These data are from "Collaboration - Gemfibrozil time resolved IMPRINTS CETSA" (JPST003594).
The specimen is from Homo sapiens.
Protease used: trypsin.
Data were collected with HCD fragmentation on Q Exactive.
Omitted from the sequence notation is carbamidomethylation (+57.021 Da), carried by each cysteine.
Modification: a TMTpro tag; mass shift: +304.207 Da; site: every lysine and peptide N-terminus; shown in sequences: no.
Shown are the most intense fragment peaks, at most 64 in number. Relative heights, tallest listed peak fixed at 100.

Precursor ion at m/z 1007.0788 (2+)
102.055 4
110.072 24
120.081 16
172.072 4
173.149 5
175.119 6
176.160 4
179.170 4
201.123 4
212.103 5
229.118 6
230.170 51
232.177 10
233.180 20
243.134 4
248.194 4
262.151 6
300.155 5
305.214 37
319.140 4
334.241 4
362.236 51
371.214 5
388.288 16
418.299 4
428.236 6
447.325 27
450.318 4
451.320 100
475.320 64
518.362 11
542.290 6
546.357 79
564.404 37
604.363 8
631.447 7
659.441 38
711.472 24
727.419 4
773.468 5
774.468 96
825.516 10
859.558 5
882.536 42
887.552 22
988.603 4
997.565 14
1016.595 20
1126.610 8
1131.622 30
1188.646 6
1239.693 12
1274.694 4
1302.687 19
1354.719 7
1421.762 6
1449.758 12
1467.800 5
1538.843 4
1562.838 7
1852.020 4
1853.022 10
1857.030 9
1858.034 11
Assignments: y1 at 451.320; y2 at 564.404; y3 at 711.472; y4 at 825.516; y5 at 882.536; y6 at 997.565; y7 at 1126.610; y8 at 1239.693; y9 at 1354.719; y10 at 1467.800; y11 at 1538.843; b1 at 362.236; b2 at 475.320; b3 at 546.357; b4 at 659.441; b5 at 774.468; b6 at 887.552; b7 at 1016.595; b8 at 1131.622; b9 at 1188.646; b10 at 1302.687; b11 at 1449.758; b12 at 1562.838; a1 at 334.241; a2 at 447.325; a3 at 518.362; a4 at 631.447; a6 at 859.558; a7 at 988.603; a10 at 1274.694; a11 at 1421.762; int(GN) at 172.072; int(LD-CO) at 201.123; int(LD) at 229.118; int(LE) at 243.134; int(ALD) at 300.155; int(GNF) at 319.140; imm E at 102.055; imm F at 120.081; whole tag at 305.214
Plausible peptides:
1. GLALDLEDGNFLK | 0.99
Mass error: -0.4 ppm; Matched intensity: 79%; Bonds covered: 12 of 12; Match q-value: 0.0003; Order not shown by the fragments: none